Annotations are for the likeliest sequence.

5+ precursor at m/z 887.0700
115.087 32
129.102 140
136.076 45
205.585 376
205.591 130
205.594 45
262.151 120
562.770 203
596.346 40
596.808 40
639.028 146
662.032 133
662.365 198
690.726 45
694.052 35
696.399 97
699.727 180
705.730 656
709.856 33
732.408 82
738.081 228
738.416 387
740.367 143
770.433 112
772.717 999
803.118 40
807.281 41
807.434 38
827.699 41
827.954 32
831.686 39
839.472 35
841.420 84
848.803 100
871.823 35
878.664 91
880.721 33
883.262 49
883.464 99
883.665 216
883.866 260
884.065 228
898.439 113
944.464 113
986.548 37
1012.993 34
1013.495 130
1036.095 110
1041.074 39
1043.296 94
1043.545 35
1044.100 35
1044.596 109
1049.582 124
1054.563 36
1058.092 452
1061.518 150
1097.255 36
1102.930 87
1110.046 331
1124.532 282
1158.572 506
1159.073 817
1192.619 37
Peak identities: 262.15 (y2), 841.42 (y8), 898.44 (y9), 1124.53 (y11), 562.77 (y11²⁺), 944.46 (y19²⁺), 1012.99 (y20²⁺), 1061.52 (y21²⁺), 1110.05 (y22²⁺), 740.37 (y22³⁺), 1158.57 (y23²⁺), 772.72 (y23³⁺), 639.03 (b15³⁺), 1058.09 (b17²⁺), 705.73 (b17³⁺), 738.08 (b18³⁺), 770.43 (b19³⁺), 1102.93 (b29³⁺), 1049.58 (b17-NH3²⁺), 883.26 (precursor-H2O⁵⁺), 883.46 (precursor-NH3⁵⁺), 738.42 (b18³⁺ isotope), 883.67 (precursor-NH3⁵⁺ isotope), 883.87 (precursor-NH3⁵⁺ 2nd isotope), 884.07 (precursor-NH3⁵⁺ 3rd isotope), 1013.50 (y20²⁺ isotope), 1159.07 (y23²⁺ isotope)
Leading candidate: RRERPPRKPELLQEESLPPPHSSGFLGSKPEGPGPQAESR picked at isotope +1, 0.90
Bonds covered: 10 of 39 | Source protein: Protein PRRC2A (PRRC2A, P48634) | Residues: 1560-1599 | Taxon: Homo sapiens

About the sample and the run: In terms of species, the sample is from Homo sapiens. The protease used was trypsin. Precursor fragmentation: HCD.